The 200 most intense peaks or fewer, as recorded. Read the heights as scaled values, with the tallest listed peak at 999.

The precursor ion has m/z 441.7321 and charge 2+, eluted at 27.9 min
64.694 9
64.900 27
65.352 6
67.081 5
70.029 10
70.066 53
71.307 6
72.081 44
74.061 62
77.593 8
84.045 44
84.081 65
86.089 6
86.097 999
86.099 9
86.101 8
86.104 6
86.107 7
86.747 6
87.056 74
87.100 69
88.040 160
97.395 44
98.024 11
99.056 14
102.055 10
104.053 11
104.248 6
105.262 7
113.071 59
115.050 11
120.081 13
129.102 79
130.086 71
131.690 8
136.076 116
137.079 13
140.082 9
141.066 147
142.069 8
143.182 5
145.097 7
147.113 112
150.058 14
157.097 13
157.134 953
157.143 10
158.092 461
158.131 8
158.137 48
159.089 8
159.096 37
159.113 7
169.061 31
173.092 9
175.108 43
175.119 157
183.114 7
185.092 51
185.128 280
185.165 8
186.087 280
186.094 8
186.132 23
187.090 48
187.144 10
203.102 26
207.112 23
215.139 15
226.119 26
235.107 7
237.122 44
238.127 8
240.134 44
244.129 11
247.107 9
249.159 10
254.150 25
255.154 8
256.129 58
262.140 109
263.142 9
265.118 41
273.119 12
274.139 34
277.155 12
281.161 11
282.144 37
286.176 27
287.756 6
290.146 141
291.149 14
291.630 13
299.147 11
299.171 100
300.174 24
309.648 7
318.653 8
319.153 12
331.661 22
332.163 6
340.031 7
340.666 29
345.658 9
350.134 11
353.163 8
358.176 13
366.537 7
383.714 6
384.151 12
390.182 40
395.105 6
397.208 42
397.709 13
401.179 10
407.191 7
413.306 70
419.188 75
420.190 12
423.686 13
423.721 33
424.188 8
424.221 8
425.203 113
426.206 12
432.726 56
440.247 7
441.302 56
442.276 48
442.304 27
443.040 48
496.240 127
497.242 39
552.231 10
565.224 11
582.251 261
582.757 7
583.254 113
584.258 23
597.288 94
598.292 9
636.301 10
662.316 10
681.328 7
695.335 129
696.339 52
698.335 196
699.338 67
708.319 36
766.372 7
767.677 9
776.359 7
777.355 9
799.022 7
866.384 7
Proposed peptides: {"ALTTAYDK": "99%"}
Modifications: none; Monoisotopic mass: 881.4494 Da; Error: +0.2 ppm; Matched intensity: 54%; Measured neutral mass: 881.450 Da
Annotation: 147.113 y1 +K | 262.140 y2 +D | 425.203 y3 +Y | 496.240 y4 +A | 597.288 y5 +T | 299.147 y5(2+) | 698.335 y6 +T | 185.128 b2 +AL | 286.176 b3 +T | 129.102 y1-18 | 130.086 y1-17 | 244.129 y2-18 | 407.191 y3-18 | 290.146 y5-18(2+) | 340.666 y6-18(2+) | 397.208 y7-18(2+) | 157.134 a2 | 432.726 precursor-18(2+) | 145.097 TA-28 internal | 173.092 TA internal | 175.108 TT-28 internal | 185.092 TT-18 internal | 187.144 LT-28 internal | 203.102 TT internal | 207.112 AY-28 internal | 215.139 LT internal | 235.107 AY internal | 256.129 TTA-18 internal | 274.139 TTA internal | 350.134 AYD internal | 74.061 immonium T | 84.081 immonium K-17 | 86.097 immonium L/I | 88.040 immonium D | 136.076 immonium Y | 137.079 immonium Y isotope | 263.142 y2 isotope | 397.709 y7-18(2+) isotope | 426.206 y3 isotope | 497.242 y4 isotope | 598.292 y5 isotope | 699.338 y6 isotope

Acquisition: The sample was obtained from Porites lobata. Recorded for this sample: material: coral fragment; extract: host S9 post-mitochondrial protein fraction, tryptic digest. Proteins were proteolysed with trypsin. Instrument: Q Exactive; fragmentation: HCD.